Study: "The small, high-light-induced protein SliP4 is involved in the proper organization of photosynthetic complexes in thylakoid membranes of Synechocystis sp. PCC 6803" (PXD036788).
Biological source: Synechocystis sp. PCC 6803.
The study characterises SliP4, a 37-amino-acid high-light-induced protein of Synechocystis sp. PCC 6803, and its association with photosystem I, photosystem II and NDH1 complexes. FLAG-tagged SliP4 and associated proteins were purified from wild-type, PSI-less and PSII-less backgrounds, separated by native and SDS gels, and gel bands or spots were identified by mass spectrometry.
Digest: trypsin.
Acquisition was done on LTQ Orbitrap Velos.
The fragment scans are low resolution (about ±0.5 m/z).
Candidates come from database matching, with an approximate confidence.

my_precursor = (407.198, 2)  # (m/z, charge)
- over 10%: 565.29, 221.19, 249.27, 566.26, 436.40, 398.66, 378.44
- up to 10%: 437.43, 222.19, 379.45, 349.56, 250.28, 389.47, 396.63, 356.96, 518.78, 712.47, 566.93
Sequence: TFEGGFR
Chance of being right: 0.98
PTMs: none | Chemical formula: C37H52N10O11 | Calculated monoisotopic mass: 812.3817 Da | Explained intensity: 90% | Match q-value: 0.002 | Observed mass: 812.381 Da | Peptide ends: one end was not made by the enzyme | Order not shown by the fragments: T1-F2, G4-R7
Identified fragments: 436.40 (y4), 565.29 (y5), 249.27 (b2), 378.44 (b3), 221.19 (a2), 398.66 (p-H2O^2+), 437.43 (y4 isotope), 566.26 (y5 isotope)